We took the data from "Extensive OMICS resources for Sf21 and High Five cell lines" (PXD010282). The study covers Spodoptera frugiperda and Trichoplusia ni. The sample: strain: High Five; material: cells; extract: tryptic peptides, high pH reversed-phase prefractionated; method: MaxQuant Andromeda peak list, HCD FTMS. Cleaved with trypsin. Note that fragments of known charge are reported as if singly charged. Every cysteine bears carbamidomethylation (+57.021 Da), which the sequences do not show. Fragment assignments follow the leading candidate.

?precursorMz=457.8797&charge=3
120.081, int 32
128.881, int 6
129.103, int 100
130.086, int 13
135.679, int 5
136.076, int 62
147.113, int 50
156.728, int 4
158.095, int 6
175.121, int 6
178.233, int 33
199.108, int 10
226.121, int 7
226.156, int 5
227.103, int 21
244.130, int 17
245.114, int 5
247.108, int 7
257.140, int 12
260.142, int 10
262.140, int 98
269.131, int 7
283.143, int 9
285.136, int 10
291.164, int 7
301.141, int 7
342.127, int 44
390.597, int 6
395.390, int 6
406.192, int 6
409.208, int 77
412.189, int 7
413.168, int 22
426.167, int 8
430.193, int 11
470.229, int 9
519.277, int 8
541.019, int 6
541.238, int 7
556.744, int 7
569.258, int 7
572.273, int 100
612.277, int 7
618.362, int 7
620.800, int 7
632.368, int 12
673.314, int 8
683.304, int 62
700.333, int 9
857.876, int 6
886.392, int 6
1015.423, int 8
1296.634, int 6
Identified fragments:
| m/z | ion |
|---|---|
| 147.113 | y1+ |
| 262.140 | y2+ |
| 409.208 | y3+ |
| 572.273 | y4+ |
| 700.333 | y5+ |
| 886.392 | y7+ |
| 1015.423 | y8+ |
| 556.744 | y9++ |
| 620.800 | y10++ |
| 260.142 | b2+ |
| 301.141 | b5++ |
| 129.103 | y1-H2O+ |
| 130.086 | y1-NH3+ |
| 244.130 | y2-H2O+ |
| 245.114 | y2-NH3+ |
| 683.304 | y5-NH3+ |
| 612.277 | y10-NH3++ |
| 199.108 | internal PE-CO |
| 226.156 | internal KP |
| 227.103 | internal PE |
| 342.127 | internal PED |
| 413.168 | internal PEDA |
| 426.167 | internal YFD |
| 120.081 | immonium F |
| 136.076 | immonium Y |
Leading candidate: MKPEDAQYFDK (prob. 0.99)
Calculated mass: 1370.6177 Da
Neutral mass: 1370.617 Da